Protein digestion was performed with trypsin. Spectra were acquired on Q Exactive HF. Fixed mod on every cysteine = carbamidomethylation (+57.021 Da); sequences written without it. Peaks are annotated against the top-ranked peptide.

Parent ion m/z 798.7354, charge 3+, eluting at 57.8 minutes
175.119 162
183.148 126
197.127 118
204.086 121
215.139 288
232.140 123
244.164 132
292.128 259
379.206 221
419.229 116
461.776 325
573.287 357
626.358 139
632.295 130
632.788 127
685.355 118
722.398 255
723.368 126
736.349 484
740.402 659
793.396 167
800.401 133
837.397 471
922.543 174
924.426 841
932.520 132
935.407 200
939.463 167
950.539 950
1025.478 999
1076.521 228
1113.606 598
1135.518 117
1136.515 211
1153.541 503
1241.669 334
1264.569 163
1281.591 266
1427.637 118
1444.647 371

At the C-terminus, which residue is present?
Residue: arginine (R).

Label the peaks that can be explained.
m/z 175.12: y1 +R
m/z 232.14: y2 +G
m/z 379.21: y3 +F
m/z 573.29: y5 +GH
m/z 736.35: y6 +Y
m/z 837.40: y7 +T
m/z 924.43: y8 +S
m/z 1025.48: y9 +T
m/z 1153.54: y10 +Q
m/z 1281.59: y11 +Q
m/z 1444.65: y12 +Y
m/z 1076.52: y18(2+)
m/z 626.36: b5
m/z 740.40: b6 +N
m/z 419.23: b7(2+) +P
m/z 950.54: b8 +I
m/z 1113.61: b9 +Y
m/z 1241.67: b10 +Q
m/z 685.36: b11(2+) +Q
m/z 1135.52: y10-18
m/z 1136.52: y10-17
m/z 1264.57: y11-17
m/z 632.30: y11-18(2+)
m/z 632.79: y11-17(2+)
m/z 1427.64: y12-17
m/z 722.40: b6-18
m/z 723.37: b6-17
m/z 932.52: b8-18
m/z 215.14: a2
m/z 922.54: a8
m/z 292.13: internal-YQ

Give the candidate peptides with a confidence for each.
ELNLRNPIYQQTSTYGHFGR (confidence 0.99)

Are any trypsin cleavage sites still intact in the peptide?
1, after R5.